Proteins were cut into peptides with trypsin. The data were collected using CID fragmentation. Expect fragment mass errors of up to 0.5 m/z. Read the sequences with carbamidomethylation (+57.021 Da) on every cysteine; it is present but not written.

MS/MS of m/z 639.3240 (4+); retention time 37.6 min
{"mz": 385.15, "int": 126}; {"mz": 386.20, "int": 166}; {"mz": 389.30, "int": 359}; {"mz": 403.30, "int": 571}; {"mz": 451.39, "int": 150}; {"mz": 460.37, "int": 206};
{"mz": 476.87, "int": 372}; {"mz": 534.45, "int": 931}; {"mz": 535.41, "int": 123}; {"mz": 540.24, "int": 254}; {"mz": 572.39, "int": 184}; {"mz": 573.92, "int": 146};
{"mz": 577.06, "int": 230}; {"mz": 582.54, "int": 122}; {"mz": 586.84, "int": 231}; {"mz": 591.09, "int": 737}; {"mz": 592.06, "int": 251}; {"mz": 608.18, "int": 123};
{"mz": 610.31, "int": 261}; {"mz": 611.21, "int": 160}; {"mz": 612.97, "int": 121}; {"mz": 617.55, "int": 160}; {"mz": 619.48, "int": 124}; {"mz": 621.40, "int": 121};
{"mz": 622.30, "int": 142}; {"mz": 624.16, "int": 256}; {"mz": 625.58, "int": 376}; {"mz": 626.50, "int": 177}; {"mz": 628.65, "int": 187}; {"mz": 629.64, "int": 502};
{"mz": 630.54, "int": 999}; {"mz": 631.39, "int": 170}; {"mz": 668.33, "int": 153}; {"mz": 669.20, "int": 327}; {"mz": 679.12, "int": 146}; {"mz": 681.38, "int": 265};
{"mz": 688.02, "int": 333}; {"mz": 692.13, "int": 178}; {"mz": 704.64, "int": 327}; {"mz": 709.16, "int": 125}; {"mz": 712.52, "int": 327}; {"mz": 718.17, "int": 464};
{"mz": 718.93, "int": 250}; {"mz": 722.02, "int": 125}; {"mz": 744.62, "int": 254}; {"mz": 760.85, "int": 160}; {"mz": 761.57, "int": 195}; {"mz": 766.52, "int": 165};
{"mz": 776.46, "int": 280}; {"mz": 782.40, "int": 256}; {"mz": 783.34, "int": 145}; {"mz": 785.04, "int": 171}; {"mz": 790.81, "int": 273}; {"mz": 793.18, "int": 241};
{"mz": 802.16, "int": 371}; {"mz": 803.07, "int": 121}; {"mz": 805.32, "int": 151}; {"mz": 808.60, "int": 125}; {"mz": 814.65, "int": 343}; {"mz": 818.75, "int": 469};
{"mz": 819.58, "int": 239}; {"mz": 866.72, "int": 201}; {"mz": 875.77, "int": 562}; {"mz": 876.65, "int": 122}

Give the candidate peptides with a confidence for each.
#1 LAERTPHFDLVGAIDHTYDQQK, probability 99%

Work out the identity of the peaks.
403.30: y3
681.38: y5
782.40: y6
688.02: y12(2+)
744.62: y13(2+)
802.16: y14(2+)
875.77: y15(2+)
814.65: y21(3+)
668.33: b6
476.87: b8(2+)
534.45: b9(2+)
591.09: b10(2+)
669.20: b12(2+)
704.64: b13(2+)
818.75: b15(2+)
625.58: b17(3+)
718.17: b19(3+)
783.34: y6 M+1

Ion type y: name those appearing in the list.
y3, y5, y6, y12, y13, y14, y15 and y21.

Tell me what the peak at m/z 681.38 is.
You are looking at y5 at m/z 681.38, which corresponds to the last 5 residues (YDQQK), charge 1+.